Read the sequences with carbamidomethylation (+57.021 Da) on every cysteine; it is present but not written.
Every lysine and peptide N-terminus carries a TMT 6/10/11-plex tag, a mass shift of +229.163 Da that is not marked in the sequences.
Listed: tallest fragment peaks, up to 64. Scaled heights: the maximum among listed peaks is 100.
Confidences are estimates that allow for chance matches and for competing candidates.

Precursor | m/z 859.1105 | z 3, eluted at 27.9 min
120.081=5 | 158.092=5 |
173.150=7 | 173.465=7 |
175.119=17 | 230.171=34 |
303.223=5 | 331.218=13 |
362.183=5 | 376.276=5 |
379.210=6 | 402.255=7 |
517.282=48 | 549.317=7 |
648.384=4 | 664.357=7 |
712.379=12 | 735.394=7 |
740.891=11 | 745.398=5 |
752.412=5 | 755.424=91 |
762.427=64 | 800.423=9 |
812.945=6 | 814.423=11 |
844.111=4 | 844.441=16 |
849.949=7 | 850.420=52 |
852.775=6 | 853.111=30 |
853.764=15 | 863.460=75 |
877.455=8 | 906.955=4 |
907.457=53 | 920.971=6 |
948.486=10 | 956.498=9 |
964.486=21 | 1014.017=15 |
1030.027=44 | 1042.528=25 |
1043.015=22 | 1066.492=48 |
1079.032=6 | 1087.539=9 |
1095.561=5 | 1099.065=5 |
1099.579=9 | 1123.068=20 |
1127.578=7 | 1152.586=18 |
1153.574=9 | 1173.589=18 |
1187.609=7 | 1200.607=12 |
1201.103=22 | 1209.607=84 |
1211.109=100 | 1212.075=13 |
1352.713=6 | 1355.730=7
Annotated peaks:
  175.119 y1
  379.210 y3
  549.317 y5
  648.384 y6
  762.427 y7
  877.455 y8
  948.486 y9
  1095.561 y10
  1152.586 y11
  755.424 y12²⁺
  812.945 y13²⁺
  863.460 y14²⁺
  920.971 y15²⁺
  956.498 y16²⁺
  1030.027 y17²⁺
  1087.539 y18²⁺
  1123.068 y19²⁺
  331.218 b1
  402.255 b2
  517.282 b3
  664.357 b4
  735.394 b5
  850.420 b6
  1066.492 b8
  712.379 b9²⁺
  740.891 b10²⁺
  814.423 b11²⁺
  849.949 b12²⁺
  907.457 b13²⁺
  964.486 b14²⁺
  1014.017 b15²⁺
  1042.528 b16²⁺
  1099.065 b17²⁺
  1127.578 b18²⁺
  1201.103 b19²⁺
  158.092 y1-NH3
  362.183 y3-NH3
  745.398 y7-NH3
  1079.032 y18-NH3²⁺
  303.223 a1
  853.111 parent-H2O³⁺
  120.081 immonium F
  230.171 whole tag
Matches:
* TADFADTDKGFADNVGIGFR	secure, 99%
Matched intensity: 70%; Species: Chlamydomonas reinhardtii

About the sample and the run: Sample from Chlamydomonas reinhardtii. Protease for the digest: trypsin. Recorded with HCD fragmentation (instrument: Orbitrap Fusion).